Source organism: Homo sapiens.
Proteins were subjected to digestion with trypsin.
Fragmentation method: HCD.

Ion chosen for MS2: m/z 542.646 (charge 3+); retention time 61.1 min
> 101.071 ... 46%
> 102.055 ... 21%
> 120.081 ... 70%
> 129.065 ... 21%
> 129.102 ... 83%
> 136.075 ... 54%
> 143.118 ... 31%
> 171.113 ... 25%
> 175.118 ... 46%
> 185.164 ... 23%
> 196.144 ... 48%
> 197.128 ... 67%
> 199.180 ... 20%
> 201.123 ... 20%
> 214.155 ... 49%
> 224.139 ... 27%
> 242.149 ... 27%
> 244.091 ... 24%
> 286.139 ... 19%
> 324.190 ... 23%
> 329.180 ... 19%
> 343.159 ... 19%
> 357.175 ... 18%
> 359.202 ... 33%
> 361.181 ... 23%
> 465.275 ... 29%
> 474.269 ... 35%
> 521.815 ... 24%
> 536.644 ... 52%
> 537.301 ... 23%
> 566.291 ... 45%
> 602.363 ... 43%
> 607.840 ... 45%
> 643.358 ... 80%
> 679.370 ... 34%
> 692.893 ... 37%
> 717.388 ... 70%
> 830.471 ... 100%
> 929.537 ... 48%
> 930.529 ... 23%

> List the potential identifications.
1. QLVAGDIVLDKLGER	0.99

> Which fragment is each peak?
101.071 a1 | 102.055 imm(E) | 129.065 internal AG | 143.118 internal VA-CO | 171.113 internal VA | 175.118 y1 | 214.155 a2 | 224.139 b2-H2O | 242.149 b2 | 244.091 internal AGD | 286.139 internal GDI | 324.190 b3-NH3 | 343.159 internal VAGD | 357.175 internal AGDI | 359.202 y6++ | 361.181 y3 | 465.275 y8++ | 474.269 y4 | 521.815 y9++ | 536.644 parent-H2O+++ | 566.291 b6-H2O | 602.363 y5 | 607.840 y11++ | 643.358 y12++ | 679.370 b7-H2O | 692.893 y13++ | 717.388 y6 | 830.471 y7 | 929.537 y8